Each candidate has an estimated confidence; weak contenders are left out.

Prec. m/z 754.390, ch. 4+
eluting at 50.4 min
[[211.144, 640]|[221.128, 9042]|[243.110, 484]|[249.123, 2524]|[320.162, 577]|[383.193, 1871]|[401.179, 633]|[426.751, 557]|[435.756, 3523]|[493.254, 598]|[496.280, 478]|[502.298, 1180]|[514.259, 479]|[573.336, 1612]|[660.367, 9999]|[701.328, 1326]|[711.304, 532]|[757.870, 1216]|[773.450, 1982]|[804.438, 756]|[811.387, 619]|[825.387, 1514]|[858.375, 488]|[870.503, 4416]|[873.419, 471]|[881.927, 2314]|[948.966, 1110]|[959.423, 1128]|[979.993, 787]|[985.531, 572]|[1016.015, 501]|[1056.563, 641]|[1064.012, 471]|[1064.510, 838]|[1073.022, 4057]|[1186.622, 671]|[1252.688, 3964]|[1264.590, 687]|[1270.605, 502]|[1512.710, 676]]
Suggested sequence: TFATADHNTPTINQHLPVADPLSANQLK (high, 99%)
Modifications: none
Share of listed intensity explained: 87%
Backbone bonds with an ion: 15 of 27
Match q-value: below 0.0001
Source protein: 3-isopropylmalate dehydratase large subunit (leuC, A0A1H4R443)
Precursor neutral mass: 3013.531 Da
Order not shown by the fragments: T1-F2, T4-N8, P10-I12, N13-Q14, P17-V18, N25-K28
Assigned peaks:
m/z 211.144: internal-LP
m/z 221.128: a2
m/z 243.110: internal-NQ
m/z 249.123: b2
m/z 320.162: b3
m/z 383.193: internal-PVAD
m/z 401.179: internal-SANQ
m/z 426.751: y8-H2O(2+)
m/z 435.756: y8(2+)
m/z 493.254: internal-INQH
m/z 502.298: y4
m/z 573.336: y5
m/z 660.367: y6
m/z 773.450: y7
m/z 825.387: b15(2+)
m/z 858.375: b8
m/z 870.503: y8
m/z 873.419: b16-NH3(2+)
m/z 881.927: b16(2+)
m/z 959.423: b9
m/z 979.993: b18(2+)
m/z 985.531: y9
m/z 1056.563: y10
m/z 1064.012: b20-H2O(2+)
m/z 1064.510: b20-NH3(2+)
m/z 1073.022: b20(2+)
m/z 1252.688: y12
m/z 1270.605: b12
m/z 1512.710: b14

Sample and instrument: The origin of the sample is Maribacter sp. MAR_2009_72. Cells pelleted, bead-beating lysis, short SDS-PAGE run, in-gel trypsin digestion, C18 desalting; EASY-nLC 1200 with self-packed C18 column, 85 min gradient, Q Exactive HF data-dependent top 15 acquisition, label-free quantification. Recorded for this sample: strain: MAR_2009_72 (DSM 29384); material: cells; medium: HaHa_100V with 0.3 g/L casamino acids; treatment: galactose; dose: 2 g/L; time: harvest at OD600 0.25. The peptides result from digestion with trypsin. Setup: Q Exactive HF, HCD.